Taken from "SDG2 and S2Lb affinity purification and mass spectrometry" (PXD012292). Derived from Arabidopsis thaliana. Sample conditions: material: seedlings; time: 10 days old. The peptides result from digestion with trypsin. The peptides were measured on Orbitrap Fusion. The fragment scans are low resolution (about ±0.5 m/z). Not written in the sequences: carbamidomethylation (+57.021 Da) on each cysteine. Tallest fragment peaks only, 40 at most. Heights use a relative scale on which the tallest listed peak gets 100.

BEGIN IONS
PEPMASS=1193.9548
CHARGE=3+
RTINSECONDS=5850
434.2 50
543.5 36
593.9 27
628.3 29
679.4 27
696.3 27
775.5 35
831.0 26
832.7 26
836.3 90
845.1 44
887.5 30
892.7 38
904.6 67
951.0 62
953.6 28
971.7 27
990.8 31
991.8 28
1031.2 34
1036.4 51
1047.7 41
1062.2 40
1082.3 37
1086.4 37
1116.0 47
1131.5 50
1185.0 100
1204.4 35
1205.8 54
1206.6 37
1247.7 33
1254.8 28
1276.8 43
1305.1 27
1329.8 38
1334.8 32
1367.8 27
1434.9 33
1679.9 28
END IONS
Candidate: RDLASLGNGLQELGYTIVSTGGTASTLENAGVSVTK (confidence 90%)
Molecular formula: C152H255N43O56; Mass error: -0.1 ppm; Share of listed intensity explained: 38%; Bonds covered: 11 of 35; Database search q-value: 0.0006; Stretches of unproven order: R1-S5, L6-E12, G14-T16, I17-V18, S19-G21, G22-T23, S25-L27, N29-V32, S33-K36
Fragment matches:
m/z 434.2: y4
m/z 543.5: b5
m/z 628.3: b12²⁺
m/z 696.3: b7-NH3
m/z 775.5: y8
m/z 845.1: b16²⁺
m/z 904.6: y9
m/z 951.0: b18²⁺
m/z 1205.8: y12
m/z 1206.6: y12 isotope
m/z 1254.8: b12
m/z 1276.8: y13
m/z 1367.8: b13
m/z 1434.9: y15
m/z 1679.9: y18